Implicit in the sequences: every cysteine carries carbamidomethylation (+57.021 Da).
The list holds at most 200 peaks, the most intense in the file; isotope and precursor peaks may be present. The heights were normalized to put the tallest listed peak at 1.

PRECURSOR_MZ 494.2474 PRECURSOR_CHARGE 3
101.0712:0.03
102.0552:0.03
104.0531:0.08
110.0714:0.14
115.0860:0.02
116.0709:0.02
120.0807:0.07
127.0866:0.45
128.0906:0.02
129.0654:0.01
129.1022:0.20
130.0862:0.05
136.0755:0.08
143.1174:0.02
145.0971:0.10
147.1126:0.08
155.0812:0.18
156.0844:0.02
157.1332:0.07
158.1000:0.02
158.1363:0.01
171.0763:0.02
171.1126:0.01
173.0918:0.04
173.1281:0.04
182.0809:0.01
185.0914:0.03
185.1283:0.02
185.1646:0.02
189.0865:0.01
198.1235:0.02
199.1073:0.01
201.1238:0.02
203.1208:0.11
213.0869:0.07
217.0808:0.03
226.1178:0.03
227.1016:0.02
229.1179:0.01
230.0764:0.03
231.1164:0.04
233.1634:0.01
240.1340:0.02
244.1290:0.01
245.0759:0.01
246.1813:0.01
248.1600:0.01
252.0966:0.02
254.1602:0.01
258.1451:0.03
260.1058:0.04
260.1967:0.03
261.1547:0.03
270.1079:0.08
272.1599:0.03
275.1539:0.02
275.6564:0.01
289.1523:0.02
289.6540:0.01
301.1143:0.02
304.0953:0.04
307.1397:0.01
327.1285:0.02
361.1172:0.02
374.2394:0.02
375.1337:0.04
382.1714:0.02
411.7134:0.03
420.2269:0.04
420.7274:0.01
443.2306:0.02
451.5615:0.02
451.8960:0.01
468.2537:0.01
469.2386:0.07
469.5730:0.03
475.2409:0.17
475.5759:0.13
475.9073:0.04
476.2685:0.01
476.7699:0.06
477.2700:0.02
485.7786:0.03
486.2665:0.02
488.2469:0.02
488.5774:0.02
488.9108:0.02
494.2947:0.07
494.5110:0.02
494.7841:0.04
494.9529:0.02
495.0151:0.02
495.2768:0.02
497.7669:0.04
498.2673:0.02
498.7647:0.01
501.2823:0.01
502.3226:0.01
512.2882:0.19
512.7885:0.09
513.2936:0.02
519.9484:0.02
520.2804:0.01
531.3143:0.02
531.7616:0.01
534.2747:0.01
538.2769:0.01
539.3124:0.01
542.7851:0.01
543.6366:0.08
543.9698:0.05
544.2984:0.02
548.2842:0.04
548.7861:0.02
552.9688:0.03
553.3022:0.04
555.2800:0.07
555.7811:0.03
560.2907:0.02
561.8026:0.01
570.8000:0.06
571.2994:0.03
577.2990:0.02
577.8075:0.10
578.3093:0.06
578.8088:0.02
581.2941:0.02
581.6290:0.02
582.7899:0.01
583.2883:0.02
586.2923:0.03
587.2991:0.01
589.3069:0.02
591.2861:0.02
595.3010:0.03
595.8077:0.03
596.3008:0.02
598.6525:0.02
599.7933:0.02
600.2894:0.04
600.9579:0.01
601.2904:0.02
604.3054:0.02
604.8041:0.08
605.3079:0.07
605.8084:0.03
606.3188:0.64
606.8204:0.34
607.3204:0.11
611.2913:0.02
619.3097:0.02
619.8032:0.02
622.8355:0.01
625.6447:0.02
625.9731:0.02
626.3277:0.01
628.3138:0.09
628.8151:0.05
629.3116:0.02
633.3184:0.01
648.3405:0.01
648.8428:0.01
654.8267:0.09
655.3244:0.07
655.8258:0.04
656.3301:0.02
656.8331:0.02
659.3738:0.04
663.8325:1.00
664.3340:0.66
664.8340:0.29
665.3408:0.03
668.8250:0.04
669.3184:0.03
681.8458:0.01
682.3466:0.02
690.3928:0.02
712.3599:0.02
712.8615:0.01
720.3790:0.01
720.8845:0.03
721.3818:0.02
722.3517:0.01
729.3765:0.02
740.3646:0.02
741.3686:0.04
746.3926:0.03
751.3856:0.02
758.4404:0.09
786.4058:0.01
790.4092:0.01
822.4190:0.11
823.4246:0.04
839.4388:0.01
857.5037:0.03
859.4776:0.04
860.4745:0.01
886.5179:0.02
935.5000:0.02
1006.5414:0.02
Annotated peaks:
- Imm-Q, 101.0712
- Imm-M, 104.0531
- a2, 127.0866
- a2 13C, 128.0906
- b2, 155.0812
- b2 13C, 156.0844
- AL-CO internal, 157.1332
- AL-CO internal 13C, 158.1363
- PD-CO internal, 185.0914
- AL internal, 185.1283
- PD internal, 213.0869
- b3-H2O, 252.0966
- PR internal, 254.1602
- GMA internal, 260.1058
- b3, 270.1079
- DGM internal, 304.0953
- b4, 327.1285
- DGMA internal, 375.1337
- y7-NH3(2+), 411.7134
- y7(2+), 420.2269
- y7(2+) 13C, 420.7274
- y8-NH3(2+), 468.2537
- y13(3+), 475.2409
- y13(3+) 13C, 475.5759
- y13(3+) 13C2, 475.9073
- y8(2+), 476.7699
- y8(2+) 13C, 477.2700
- precursor-H2O(3+), 488.2469
- precursor-H2O(3+) 13C, 488.5774
- precursor-H2O(3+) 13C2, 488.9108
- y9(2+), 512.2882
- y9(2+) 13C, 512.7885
- y9(2+) 13C2, 513.2936
- y10(2+), 577.8075
- y10(2+) 13C, 578.3093
- y10(2+) 13C2, 578.8088
- y5, 586.2923
- y5 13C, 587.2991
- y11(2+), 606.3188
- y11(2+) 13C, 606.8204
- y11(2+) 13C2, 607.3204
- y12-H2O(2+), 654.8267
- y12-H2O(2+) 13C, 655.3244
- y12-H2O(2+) 13C2, 655.8258
- y12-H2O(2+) 13C3, 656.3301
- y12(2+), 663.8325
- y12(2+) 13C, 664.3340
- y12(2+) 13C2, 664.8340
- y12(2+) 13C3, 665.3408
- y13(2+), 712.3599
- y13(2+) 13C, 712.8615
- y7-NH3, 822.4190
- y7-NH3 13C, 823.4246
- y7, 839.4388
- y8-NH3, 935.5000
- y9-NH3, 1006.5414
Proposed peptide: GPDGMALPRPRDQA
Assignment confidence: 0.99
Other candidates: none
Monoisotopic mass: 1479.7252 Da
Precursor error: -3.3 ppm
Cleavages seen: 8 of 13
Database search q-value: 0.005
Source protein: Major vault protein (MVP, Q14764)
Order not fixed by the main ion series: P8-R9, P10-A14

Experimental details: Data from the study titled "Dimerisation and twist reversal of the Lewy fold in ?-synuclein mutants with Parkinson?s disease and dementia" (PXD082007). Source organism: Homo sapiens. The sample: material: brain; extract: sarkosyl-insoluble fraction; method: label-free LC-MS/MS, Q Exactive Plus. The peptides come from proteins digested with trypsin. Peptides were fragmented with HCD.